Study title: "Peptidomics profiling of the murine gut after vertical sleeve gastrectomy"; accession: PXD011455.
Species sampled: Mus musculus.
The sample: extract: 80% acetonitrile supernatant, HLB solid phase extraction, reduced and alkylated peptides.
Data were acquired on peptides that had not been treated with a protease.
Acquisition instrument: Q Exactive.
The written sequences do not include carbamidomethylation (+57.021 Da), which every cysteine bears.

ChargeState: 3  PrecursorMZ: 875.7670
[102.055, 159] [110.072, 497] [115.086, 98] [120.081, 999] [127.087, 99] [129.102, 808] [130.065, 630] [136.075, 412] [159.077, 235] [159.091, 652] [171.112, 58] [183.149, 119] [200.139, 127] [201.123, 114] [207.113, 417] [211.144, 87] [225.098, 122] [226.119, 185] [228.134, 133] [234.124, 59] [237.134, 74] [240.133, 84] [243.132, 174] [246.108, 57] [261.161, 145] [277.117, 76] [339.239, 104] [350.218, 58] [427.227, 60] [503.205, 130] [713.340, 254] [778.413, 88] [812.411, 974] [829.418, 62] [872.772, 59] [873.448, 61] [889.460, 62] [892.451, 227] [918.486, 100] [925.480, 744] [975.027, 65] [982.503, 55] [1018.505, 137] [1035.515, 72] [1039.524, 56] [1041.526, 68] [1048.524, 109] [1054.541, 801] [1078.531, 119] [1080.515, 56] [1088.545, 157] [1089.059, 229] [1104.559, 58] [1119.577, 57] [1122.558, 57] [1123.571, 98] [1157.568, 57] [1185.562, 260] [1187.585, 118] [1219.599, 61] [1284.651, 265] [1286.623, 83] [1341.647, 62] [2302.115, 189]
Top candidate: HSFMPIVLEMVPLKYFENWSAS [0.90]
Calculated mass: 2624.2807 Da; Cleavages seen: 9 of 21; Residues whose order the peaks leave open: H1-S2, F3-M4, P5-I6, P12-N18, W19-S22
Fragment assignments:
- immonium F, 120.081
- b7, 812.411
- b9, 1054.541
- b8, 925.480
- immonium W, 159.091
- immonium H, 110.072
- immonium Y, 136.075
- b11, 1284.651
- b10, 1185.562
- b6, 713.340
- y2-H2O, 159.077
- int. LE, 243.132
- immonium E, 102.055
- b18 2+, 1088.545
- b4, 503.205
- b2, 225.098
- int. PI-CO, 183.149
- int. PLK, 339.239
- int. PLKYFE, 778.413
- int. PI, 211.144
- int. FE, 277.117
- y11, 1341.647
- y3-H2O, 246.108